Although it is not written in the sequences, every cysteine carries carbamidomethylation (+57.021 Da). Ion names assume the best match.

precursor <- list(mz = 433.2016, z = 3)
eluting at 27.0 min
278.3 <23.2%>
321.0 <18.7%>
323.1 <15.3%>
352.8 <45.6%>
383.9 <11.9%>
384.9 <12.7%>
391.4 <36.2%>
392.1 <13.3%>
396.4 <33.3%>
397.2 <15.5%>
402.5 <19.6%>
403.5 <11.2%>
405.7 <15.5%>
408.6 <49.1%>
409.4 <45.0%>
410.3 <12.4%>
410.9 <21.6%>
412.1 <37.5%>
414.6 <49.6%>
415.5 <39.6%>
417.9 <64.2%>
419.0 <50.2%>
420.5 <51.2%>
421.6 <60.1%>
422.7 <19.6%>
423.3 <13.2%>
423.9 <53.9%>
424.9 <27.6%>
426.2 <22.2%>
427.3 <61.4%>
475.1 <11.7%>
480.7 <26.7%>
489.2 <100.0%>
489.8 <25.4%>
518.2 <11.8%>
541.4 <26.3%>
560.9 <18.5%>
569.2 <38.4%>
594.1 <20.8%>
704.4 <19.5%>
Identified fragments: 278.3 -> y2+ | 412.1 -> y3+ | 541.4 -> y4+ | 704.4 -> y5+ | 352.8 -> y5++ | 489.2 -> y7++ | 569.2 -> y8++ | 321.0 -> b2+ | 594.1 -> b4+ | 427.3 -> prec-H2O+++
Top candidate: CCCIYEK[+6.0201]PR[+6.0201], probability 0.99
Calculated monoisotopic mass: 1296.5816 Da
Mass error: +1.1 ppm
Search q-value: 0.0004
Source protein: E3 ubiquitin-protein ligase PPP1R11 (Ppp1r11, Q8K1L5)
Position in protein: 65-73
Species: Mus musculus
Neutral mass: 1296.583 Da
Order taken from the database: C3-I4, P8-R9

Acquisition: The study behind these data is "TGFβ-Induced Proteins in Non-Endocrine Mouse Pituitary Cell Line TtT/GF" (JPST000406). Organism: Mus musculus. Conditions of this sample: strain: TtT/GF; material: cultured cells; silac mix: vehicle (light) and TGFβ (heavy); fraction: fraction 17. The proteins had been digested by trypsin. Which instrument? LTQ Orbitrap. MS2 resolution: low (0.5 m/z tolerance).